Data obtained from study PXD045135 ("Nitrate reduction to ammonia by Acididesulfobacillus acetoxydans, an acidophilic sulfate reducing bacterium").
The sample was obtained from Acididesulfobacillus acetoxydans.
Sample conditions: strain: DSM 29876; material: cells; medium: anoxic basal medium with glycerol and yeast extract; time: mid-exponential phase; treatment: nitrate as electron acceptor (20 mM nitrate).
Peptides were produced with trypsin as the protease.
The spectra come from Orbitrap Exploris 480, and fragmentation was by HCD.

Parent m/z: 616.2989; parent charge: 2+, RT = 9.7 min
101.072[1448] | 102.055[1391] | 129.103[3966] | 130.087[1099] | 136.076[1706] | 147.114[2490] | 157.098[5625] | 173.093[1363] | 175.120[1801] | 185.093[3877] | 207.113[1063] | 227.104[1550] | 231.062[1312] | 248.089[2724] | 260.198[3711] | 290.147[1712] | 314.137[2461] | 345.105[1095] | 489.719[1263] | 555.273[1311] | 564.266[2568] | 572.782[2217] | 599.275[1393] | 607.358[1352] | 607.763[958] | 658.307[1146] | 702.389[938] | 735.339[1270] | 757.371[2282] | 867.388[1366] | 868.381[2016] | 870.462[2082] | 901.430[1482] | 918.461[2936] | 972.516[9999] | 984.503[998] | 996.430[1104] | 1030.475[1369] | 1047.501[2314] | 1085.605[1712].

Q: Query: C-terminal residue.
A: Aspartate, written D.

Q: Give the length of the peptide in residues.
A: The peptide is 11 residues long.

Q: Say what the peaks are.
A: [(248.089, "y(2)"), (702.389, "y(6)"), (918.461, "y(8)"), (1047.501, "y(9)"), (572.782, "y(10)(2+)"), (185.093, "b(2)"), (314.137, "b(3)"), (658.307, "b(6)"), (757.371, "b(7)"), (870.462, "b(8)"), (984.503, "b(9)"), (231.062, "y(2)-NH3"), (345.105, "y(3)-NH3"), (901.430, "y(8)-NH3"), (1030.475, "y(9)-NH3"), (564.266, "y(10)-NH3(2+)"), (157.098, "a(2)"), (227.104, "internal PE"), (102.055, "E immonium")]

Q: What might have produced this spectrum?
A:
  SPESEKVLNND | 99%

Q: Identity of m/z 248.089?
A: That's y(2) at m/z 248.089, in other words the last 2 residues (ND), charge 1+.

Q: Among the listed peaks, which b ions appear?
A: b2, b3, b6, b7, b8 and b9.

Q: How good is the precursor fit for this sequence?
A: The mass error is +8.5 ppm, as the calculated m/z is 616.2937.